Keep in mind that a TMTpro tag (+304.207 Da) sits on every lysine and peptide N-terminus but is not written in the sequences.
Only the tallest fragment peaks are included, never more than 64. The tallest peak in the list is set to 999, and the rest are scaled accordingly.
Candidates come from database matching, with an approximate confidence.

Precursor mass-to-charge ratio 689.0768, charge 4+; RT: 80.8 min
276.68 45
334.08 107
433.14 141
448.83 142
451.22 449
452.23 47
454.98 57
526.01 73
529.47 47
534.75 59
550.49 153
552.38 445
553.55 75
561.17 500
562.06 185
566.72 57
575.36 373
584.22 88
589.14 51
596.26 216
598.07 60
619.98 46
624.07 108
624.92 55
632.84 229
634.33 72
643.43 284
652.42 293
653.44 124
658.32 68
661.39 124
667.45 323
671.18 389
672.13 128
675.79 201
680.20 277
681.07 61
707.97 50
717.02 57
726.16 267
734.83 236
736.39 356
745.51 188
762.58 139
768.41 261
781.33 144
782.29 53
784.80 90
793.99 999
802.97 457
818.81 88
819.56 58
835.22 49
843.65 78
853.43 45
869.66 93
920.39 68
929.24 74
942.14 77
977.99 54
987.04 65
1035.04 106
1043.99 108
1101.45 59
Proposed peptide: QYANDN[-17.0265]GVDGEWTYDDATK
Estimated confidence: 70%
Close rivals: none of these (30%)
Neutral mass: 2752.278 Da
Fragment assignments:
276.68 y2^2+
433.14 b1
448.83 b5^2+
451.22 y1
452.23 y1 M+1
552.38 y2
553.55 y2 M+1
575.36 b8^2+
596.26 b2
632.84 b9^2+
652.42 y8^2+ or b10-H2O^2+
661.39 b10^2+
667.45 b3
726.16 b11^2+
736.39 y10-H2O^2+
745.51 y10^2+
781.33 b4
782.29 b4 M+1
793.99 y11-H2O^2+
802.97 y11^2+
818.81 b12^2+
853.43 y5
869.66 b13^2+
987.04 y15^2+
1035.04 y16-H2O^2+
1043.99 y16^2+
1101.45 b17^2+

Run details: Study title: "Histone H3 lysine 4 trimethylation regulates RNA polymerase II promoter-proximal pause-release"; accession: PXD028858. Source organism: Mus musculus. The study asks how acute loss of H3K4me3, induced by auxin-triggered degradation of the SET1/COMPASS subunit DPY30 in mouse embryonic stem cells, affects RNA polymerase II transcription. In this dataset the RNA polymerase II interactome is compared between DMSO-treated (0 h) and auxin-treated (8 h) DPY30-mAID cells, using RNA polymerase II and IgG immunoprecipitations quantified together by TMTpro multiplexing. Conditions of this sample: strain: E14 embryonic stem cells, DPY30-mAID; material: cells; extract: immunoprecipitate; mixed conditions: vehicle (DMSO) 0 h and auxin 8 h; anti-RNA polymerase II and IgG control pull-downs. The sample was digested using trypsin. The instrument was Orbitrap Fusion Lumos, and the fragmentation method was CID. Fragment tolerance: 0.5 m/z.